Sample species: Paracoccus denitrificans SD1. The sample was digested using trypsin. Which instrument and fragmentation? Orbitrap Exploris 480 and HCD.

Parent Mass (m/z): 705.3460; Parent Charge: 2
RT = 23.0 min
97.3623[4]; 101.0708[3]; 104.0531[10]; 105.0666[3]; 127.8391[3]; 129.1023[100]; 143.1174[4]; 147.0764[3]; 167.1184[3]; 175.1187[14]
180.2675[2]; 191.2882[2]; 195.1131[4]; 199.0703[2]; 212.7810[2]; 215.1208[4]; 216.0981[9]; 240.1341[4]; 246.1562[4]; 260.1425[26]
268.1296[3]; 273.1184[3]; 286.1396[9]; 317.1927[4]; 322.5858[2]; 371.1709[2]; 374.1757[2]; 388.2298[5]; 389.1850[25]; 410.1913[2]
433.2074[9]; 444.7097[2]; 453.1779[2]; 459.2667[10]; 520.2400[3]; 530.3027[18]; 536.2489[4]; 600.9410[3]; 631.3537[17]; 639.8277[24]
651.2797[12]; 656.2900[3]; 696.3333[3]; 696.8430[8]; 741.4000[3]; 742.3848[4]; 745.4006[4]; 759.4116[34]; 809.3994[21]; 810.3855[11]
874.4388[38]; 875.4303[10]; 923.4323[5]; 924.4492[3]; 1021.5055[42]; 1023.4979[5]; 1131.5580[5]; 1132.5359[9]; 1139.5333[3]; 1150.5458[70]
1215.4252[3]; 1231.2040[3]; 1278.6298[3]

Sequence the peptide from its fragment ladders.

Given a precursor m/z of 705.3460 and a charge of 2+, the neutral mass equals 1408.677 Da.

y series from the C-terminal end, starting value H2O + H+ (19.018):
y1 175.1187: +156.1009 = R
y2 246.1562: +71.0375 = A
y3 317.1927: +71.0365 = A
y4 388.2298: +71.0371 = A
y5 459.2667: +71.0369 = A
y6 530.3027: +71.0360 = A
y7 631.3537: +101.0510 = T
y8 759.4116: +128.0579 = Q
y9 874.4388: +115.0272 = D
y10 1021.5055: +147.0667 = F
y11 1150.5458: +129.0403 = E
Interval from the last y ion to the full peptide (MH+): 259.14 = maybe K + M; order not shown

b series, read from the N-terminus, starting from a proton (1.007):
b2 260.1425: +259.1352 = maybe K + M; order not shown
b3 389.1850: +129.0425 = E
b4 536.2489: +147.0639 = F
b5 651.2797: +115.0308 = D

Together the steps give <gap 259.1352>EFDQTAAAAAR, with each open stretch written as its mass.

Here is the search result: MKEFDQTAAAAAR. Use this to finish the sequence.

MK accounts for the 259.1352 gap (calc. 259.135).
The peptide's calculated mass is 1408.677 Da.

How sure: 99%
Marked peaks:
175.1187 → y1
246.1562 → y2
317.1927 → y3
388.2298 → y4
459.2667 → y5
530.3027 → y6
631.3537 → y7
759.4116 → y8
874.4388 → y9
1021.5055 → y10
1150.5458 → y11
639.8277 → y12^2
260.1425 → b2
389.1850 → b3
536.2489 → b4
651.2797 → b5
741.4000 → y8-H2O
742.3848 → y8-NH3
1132.5359 → y11-H2O
371.1709 → b3-H2O
696.3333 → p-H2O^2
520.2400 → int. KEFD
101.0708 → imm Q
104.0531 → imm M